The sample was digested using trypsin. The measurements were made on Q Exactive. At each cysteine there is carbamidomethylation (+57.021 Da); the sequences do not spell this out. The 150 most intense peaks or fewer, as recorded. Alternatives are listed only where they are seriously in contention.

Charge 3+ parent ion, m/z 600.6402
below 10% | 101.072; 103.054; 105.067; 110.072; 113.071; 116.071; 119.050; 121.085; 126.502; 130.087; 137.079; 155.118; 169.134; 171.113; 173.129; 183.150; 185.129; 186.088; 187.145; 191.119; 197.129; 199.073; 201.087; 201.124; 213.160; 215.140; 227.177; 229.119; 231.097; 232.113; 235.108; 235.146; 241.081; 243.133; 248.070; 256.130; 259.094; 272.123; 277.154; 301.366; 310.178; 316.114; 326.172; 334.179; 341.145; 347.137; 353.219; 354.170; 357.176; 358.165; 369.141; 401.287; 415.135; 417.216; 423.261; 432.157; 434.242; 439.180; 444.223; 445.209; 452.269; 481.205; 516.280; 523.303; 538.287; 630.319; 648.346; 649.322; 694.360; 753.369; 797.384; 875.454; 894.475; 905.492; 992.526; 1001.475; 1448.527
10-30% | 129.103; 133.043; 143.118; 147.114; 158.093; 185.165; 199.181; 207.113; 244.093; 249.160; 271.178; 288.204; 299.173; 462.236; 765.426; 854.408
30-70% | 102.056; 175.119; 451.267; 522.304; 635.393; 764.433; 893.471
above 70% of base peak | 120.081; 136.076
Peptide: QGLYVSCVEEIAYLR (prob. 99%)
Mods: only the fixed ones; Formula: C80H126N20O25S; Calculated mass: 1798.8924 Da; Precursor mass error: +3.6 ppm; Explained intensity: 62%; Bond coverage: 11 of 14; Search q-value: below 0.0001; From protein: Glucose-1-phosphate thymidylyltransferase (rmlA, A0A0B7GPD2); Order not fixed by the main ion series: Q1-G2, V5-S6, C7-V8
Explained peaks: a1 101.072 | immonium E 102.056 | immonium C(cam) 133.043 | immonium Y 136.076 | immonium Y 13C 137.079 | internal-GL-CO 143.118 | a2 158.093 | internal-GL 171.113 | y1 175.119 | internal-IA 185.129 | b2 186.088 | internal-VE-CO 201.124 | internal-AY-CO 207.113 | internal-EI-CO 215.140 | internal-VE 229.119 | internal-EE-CO 231.097 | internal-AY 235.108 | internal-EE-H2O 241.081 | internal-EI 243.133 | internal-SC 248.070 | internal-LY-CO 249.160 | internal-EE 259.094 | a3 271.178 | internal-LY 277.154 | y2 288.204 | b3 299.173 | internal-GLY 334.179 | internal-VSC 347.137 | internal-VEE 358.165 | y3-NH3 434.242 | b4-H2O 444.223 | b4-NH3 445.209 | y3 451.267 | y3 13C 452.269 | b4 462.236 | y4 522.304 | y4 13C 523.303 | b6-H2O 630.319 | y5 635.393 | b6 648.346 | y6 764.433 | y7-H2O 875.454 | y7 893.471 | y7 13C 894.475
Probably mixed in: VLEDAAEAFGMQDLYK (3+, m/z 600.63): y1 147.114 | b2 213.160 | y2 310.178 | y3 423.261 | y4 538.287 | y6 797.384 | y7 854.408 | y8 1001.475